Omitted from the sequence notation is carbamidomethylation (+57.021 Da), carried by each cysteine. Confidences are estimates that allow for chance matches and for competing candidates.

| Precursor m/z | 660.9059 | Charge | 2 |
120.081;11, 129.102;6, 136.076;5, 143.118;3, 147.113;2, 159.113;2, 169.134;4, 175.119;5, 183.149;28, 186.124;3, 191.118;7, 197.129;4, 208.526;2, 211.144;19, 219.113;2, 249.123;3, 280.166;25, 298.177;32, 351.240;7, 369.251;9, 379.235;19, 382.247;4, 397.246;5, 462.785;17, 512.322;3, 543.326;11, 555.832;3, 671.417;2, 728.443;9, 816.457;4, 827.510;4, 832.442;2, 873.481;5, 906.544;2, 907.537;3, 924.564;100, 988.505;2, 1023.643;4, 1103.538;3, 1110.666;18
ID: PISVPVGKPTLGR - confident, 99%
Modifications: none; Calculated monoisotopic mass: 1319.7925 Da; Error: +3.6 ppm; Matched intensity: 82%; Cleavages seen: 8 of 12; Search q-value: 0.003; Neutral mass: 1319.797 Da; Stretches of unproven order: P1-I2, P9-G12
Assigned peaks: [(169.13, "VP-28 internal"), (175.12, "y1"), (183.15, "a2"), (186.12, "GK internal"), (197.13, "VP internal"), (211.14, "b2"), (280.17, "b3-18"), (298.18, "b3"), (369.25, "a4"), (379.24, "b4-18"), (382.25, "PVGK internal"), (397.25, "b4"), (462.79, "y9^2"), (512.32, "y10^2"), (543.33, "y5"), (555.83, "y11^2"), (671.42, "y6"), (728.44, "y7"), (827.51, "y8"), (907.54, "y9-17"), (924.56, "y9"), (1110.67, "y11")]

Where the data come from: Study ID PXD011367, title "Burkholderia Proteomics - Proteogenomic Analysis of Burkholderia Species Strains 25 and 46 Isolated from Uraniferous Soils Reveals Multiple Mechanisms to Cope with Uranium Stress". Taxon: Burkholderia sp. H5.7(2011). Cell pellets lysed in SDS buffer with freeze-thaw and bead beating; SDS-PAGE lanes cut into four sections, in-gel trypsin digestion; nanoLC C18 60 min gradient, Q Exactive HF data-dependent MS/MS; three technical replicates. The sample: strain: SRS-46; genome: SAMN08567954; material: cells; treatment: untreated (no uranium); dose: 0 µM uranium; time: 1 day; medium: 4 M medium with 0.04% yeast extract. Proteins were digested with trypsin.